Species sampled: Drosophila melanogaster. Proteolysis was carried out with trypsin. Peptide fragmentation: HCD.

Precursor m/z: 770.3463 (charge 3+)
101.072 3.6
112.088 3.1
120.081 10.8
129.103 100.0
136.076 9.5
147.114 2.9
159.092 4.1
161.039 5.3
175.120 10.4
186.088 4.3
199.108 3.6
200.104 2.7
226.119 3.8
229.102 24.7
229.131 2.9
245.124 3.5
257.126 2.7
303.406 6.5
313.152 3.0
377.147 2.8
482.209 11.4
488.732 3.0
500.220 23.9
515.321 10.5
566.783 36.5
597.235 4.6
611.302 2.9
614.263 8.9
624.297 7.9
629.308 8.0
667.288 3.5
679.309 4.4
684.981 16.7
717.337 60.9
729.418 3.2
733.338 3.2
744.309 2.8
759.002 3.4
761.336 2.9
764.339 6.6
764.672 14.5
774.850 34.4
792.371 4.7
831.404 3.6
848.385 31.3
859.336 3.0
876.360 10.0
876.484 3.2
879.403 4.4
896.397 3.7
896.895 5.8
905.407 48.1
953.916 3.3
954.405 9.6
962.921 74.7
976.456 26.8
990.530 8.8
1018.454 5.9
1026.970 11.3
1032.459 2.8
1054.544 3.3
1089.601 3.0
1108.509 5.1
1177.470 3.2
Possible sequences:
1. C(+39.99)IKDNFDWDRPSYGYFSR [75%]
Measured neutral mass: 2308.017 Da
Peak assignments:
101.072 3.6 [?]
112.088 3.1 [imm. R-NH3]
120.081 10.8 [imm. F]
129.103 100.0 [?]
136.076 9.5 [imm. Y]
147.114 2.9 [?]
159.092 4.1 [imm. W]
161.039 5.3 [?]
175.120 10.4 [y1]
186.088 4.3 [?]
199.108 3.6 [?]
200.104 2.7 [?]
226.119 3.8 [?]
229.102 24.7 [a2]
229.131 2.9 [?]
245.124 3.5 [y2-NH3]
257.126 2.7 [?]
303.406 6.5 [?]
313.152 3.0 [?]
377.147 2.8 [DNF internal]
482.209 11.4 [b4-H2O]
488.732 3.0 [y8++]
500.220 23.9 [b4]
515.321 10.5 [?]
566.783 36.5 [y9++]
597.235 4.6 [b5-NH3]
611.302 2.9 [y5-H2O]
614.263 8.9 [b5]
624.297 7.9 [y10++]
629.308 8.0 [y5]
667.288 3.5 [b10++]
679.309 4.4 [?]
684.981 16.7 [y16+++]
717.337 60.9 [y11++]
729.418 3.2 [?]
733.338 3.2 [a6]
744.309 2.8 [b6-NH3]
759.002 3.4 [?]
761.336 2.9 [b6]
764.339 6.6 [p-H2O+++]
764.672 14.5 [p-NH3+++]
774.850 34.4 [y12++]
792.371 4.7 [y6]
831.404 3.6 [?]
848.385 31.3 [y13++]
859.336 3.0 [b7-NH3]
876.360 10.0 [b7]
876.484 3.2 [?]
879.403 4.4 [y7]
896.397 3.7 [y14-H2O++]
896.895 5.8 [y14-NH3++]
905.407 48.1 [y14++]
953.916 3.3 [y15-H2O++]
954.405 9.6 [y15-NH3++]
962.921 74.7 [y15++]
976.456 26.8 [y8]
990.530 8.8 [?]
1018.454 5.9 [y16-NH3++]
1026.970 11.3 [y16++]
1032.459 2.8 [?]
1054.544 3.3 [?]
1089.601 3.0 [?]
1108.509 5.1 [?]
1177.470 3.2 [b9]